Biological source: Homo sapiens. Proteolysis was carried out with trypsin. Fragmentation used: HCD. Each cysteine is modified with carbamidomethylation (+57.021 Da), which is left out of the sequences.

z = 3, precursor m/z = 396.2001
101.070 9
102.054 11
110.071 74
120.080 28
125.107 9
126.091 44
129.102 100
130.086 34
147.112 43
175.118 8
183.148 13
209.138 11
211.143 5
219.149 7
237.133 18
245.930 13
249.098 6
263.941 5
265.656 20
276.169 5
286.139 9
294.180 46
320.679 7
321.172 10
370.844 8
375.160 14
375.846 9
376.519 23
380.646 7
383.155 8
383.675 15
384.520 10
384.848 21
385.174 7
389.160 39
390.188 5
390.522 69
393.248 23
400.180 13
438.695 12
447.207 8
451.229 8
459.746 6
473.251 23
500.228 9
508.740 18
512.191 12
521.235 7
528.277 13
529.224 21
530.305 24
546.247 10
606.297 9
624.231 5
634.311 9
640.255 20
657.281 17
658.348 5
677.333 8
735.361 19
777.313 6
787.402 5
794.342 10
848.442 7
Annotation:
101.070 Q immonium
102.054 E immonium
110.071 H immonium
120.080 F immonium
129.102 y(1)-H2O
130.086 y(1)-NH3
147.112 y(1)
209.138 int. HV-CO
237.133 int. HV
265.656 y(4)²⁺
276.169 y(2)-H2O
286.139 b(2)
294.180 y(2)
321.172 y(5)-NH3²⁺
383.155 b(3)-NH3
389.160 b(6)-NH3²⁺
390.522 p-NH3³⁺
393.248 y(3)
400.180 b(3)
438.695 b(7)-NH3²⁺
447.207 b(7)²⁺
451.229 y(7)²⁺
500.228 y(8)-NH3²⁺
508.740 y(8)²⁺
512.191 b(4)-NH3
529.224 b(4)
530.305 y(4)
640.255 b(5)-NH3
657.281 b(5)
777.313 b(6)-NH3
787.402 y(6)
794.342 b(6)
Leading candidate: (+42.01)-KDNEQHVFK
Confidence in the match: very strong, 99%
Precursor error: +0.5 ppm
Explained intensity: 67%
Neutral mass: 1185.578 Da